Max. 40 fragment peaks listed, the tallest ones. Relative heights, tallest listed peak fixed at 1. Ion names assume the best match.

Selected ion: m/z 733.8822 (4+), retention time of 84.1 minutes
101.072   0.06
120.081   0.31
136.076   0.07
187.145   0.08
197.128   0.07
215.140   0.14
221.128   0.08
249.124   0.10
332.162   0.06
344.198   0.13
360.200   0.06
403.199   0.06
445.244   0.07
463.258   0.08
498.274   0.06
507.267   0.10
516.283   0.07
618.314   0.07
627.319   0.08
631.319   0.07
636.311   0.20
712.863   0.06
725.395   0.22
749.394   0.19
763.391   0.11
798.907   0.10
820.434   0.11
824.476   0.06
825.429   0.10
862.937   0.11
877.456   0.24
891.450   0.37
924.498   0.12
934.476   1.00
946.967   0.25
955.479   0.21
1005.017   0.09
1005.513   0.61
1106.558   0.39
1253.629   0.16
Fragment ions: y12^2+ at 712.863 | y13^2+ at 763.391 | y14^2+ at 798.907 | y16^2+ at 862.937 | y17^2+ at 891.450 | y18^2+ at 955.479 | y19^2+ at 1005.017 | b9 at 825.429 | b10 at 924.498 | y18-NH3^2+ at 946.967 | a2 at 101.072 | immonium F at 120.081
Call: AGAPPGLFNVVQGGAATGQFLCHHREVAK, 90%
Elemental formula: C130H202N40O36S; Monoisotopic mass: 2931.4926 Da; Cleavages seen: 8 of 28; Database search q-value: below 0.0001; Protein: 4-trimethylaminobutyraldehyde dehydrogenase (Aldh9a1, Q9JLJ2); Position in protein: 199-227; Protein's organism: Mus musculus; Neutral mass: 2931.500 Da

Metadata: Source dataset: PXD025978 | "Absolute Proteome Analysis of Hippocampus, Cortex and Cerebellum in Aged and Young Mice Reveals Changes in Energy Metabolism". The specimen is from Mus musculus. Proteolysis was carried out with trypsin. Acquisition details: instrument Q Exactive HF, fragmentation HCD.